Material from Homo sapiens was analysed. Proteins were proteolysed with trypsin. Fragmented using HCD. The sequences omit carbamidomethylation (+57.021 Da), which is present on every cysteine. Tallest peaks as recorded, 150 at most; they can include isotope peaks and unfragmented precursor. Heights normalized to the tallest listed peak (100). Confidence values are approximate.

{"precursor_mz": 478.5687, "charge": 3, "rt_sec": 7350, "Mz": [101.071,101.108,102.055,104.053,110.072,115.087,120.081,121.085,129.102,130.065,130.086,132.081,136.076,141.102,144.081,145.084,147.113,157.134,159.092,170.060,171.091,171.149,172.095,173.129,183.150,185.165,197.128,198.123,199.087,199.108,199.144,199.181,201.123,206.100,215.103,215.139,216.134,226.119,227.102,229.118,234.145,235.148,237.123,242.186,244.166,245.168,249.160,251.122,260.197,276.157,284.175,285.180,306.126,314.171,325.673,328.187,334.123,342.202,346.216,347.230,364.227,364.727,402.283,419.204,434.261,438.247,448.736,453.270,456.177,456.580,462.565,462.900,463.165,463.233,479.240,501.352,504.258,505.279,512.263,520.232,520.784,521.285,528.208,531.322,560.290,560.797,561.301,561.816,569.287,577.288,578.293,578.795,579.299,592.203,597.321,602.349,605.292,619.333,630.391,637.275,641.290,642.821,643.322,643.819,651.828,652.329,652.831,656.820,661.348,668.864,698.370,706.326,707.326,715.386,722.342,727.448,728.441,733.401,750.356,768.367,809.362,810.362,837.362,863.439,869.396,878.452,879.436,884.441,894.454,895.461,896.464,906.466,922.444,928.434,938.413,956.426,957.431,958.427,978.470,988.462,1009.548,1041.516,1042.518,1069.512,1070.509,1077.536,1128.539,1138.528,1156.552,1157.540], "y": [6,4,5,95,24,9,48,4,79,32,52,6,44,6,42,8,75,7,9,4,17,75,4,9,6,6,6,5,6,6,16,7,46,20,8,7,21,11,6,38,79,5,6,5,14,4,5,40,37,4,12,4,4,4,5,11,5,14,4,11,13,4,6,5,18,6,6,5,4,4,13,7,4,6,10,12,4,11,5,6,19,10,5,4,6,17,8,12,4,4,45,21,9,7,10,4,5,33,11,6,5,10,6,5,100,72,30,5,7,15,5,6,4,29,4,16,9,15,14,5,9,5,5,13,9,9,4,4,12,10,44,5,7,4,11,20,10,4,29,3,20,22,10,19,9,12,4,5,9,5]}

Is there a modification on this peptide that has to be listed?
Negative.

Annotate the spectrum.
101.108,immonium K
104.053,immonium M
120.081,immonium F
121.085,immonium F M+1
129.102,y1-H2O
130.086,y1-NH3
136.076,immonium Y
147.113,y1
159.092,immonium W
216.134,y2-H2O
234.145,y2
235.148,y2 M+1
251.122,a2
347.230,y3
419.204,FDR internal
434.261,y4
512.263,y8-NH3^2
520.784,y8^2
521.285,y8^2 M+1
569.287,y9-H2O^2
578.293,y9^2
578.795,y9^2 M+1
579.299,y9^2 M+2
597.321,y5
642.821,y10-H2O^2
643.322,y10-H2O^2 M+1
643.819,y10-H2O^2 M+2
651.828,y10^2
652.329,y10^2 M+1
652.831,y10^2 M+2
698.370,y6

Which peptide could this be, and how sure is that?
{"MFDRWTYSISK": "99%"}

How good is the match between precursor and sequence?
Referenced to the computed m/z of 478.5676, the error is +2.3 ppm.

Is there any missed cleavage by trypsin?
Uncut after R4; total 1.

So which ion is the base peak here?
The ion at m/z 651.828 is y10^2, corresponding to the last 10 residues (FDRWTYSISK), charge 2+.